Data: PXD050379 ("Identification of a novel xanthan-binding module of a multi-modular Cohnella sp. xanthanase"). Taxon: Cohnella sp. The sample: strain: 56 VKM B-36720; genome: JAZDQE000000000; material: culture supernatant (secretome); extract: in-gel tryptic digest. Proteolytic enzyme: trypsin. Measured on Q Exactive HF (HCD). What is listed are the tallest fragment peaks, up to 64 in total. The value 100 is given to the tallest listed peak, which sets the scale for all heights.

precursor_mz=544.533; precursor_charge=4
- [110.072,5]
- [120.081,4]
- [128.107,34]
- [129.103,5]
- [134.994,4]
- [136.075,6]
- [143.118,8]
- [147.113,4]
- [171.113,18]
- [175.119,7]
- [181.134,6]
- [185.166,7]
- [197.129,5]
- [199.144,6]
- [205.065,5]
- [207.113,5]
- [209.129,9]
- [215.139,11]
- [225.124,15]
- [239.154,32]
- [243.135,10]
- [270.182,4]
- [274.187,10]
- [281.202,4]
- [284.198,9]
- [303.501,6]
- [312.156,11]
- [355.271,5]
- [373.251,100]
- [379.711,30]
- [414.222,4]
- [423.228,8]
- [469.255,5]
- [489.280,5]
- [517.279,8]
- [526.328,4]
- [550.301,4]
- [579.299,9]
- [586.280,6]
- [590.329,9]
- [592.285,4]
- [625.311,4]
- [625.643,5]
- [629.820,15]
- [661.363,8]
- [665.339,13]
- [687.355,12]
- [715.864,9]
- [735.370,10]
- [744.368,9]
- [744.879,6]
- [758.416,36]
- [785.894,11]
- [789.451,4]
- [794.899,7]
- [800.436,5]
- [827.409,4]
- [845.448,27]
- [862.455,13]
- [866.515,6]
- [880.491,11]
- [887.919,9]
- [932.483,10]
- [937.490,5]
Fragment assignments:
m/z 110.072: imm H
m/z 120.081: imm F
m/z 136.075: imm Y
m/z 143.118: a(2)
m/z 171.113: b(2)
m/z 175.119: y(1)
m/z 270.182: int GLV
m/z 274.187: y(2)
m/z 284.198: b(3)
m/z 469.255: y(7) 2+
m/z 550.301: y(4)
m/z 579.299: y(9) 2+
m/z 629.820: y(10) 2+
m/z 665.339: y(11) 2+
m/z 687.355: y(5)
m/z 715.864: y(12) 2+
m/z 735.370: y(13)-H2O 2+
m/z 744.368: y(13) 2+
m/z 744.879: b(15) 2+
m/z 785.894: y(14)-H2O 2+
m/z 794.899: y(14) 2+
m/z 800.436: y(6)
m/z 887.919: y(16)-H2O 2+
m/z 937.490: y(7)
Best hit: IGLVGM(ox)TGTATGYHLHFEVR
Estimated confidence: 99%
Alternatives: -
Mods: oxidation on M6
Elemental formula: C97H151N27O28S
Monoisotopic mass: 2174.0943 Da
Intensity explained: 29%
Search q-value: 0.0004
Source protein: Peptidoglycan DD-metalloendopeptidase family protein (KB449_36025, A0ABT6TVN8)
Position in protein: 360-379
Order taken from the database: I1-G2, V4-M6, G12-Y13, F17-E18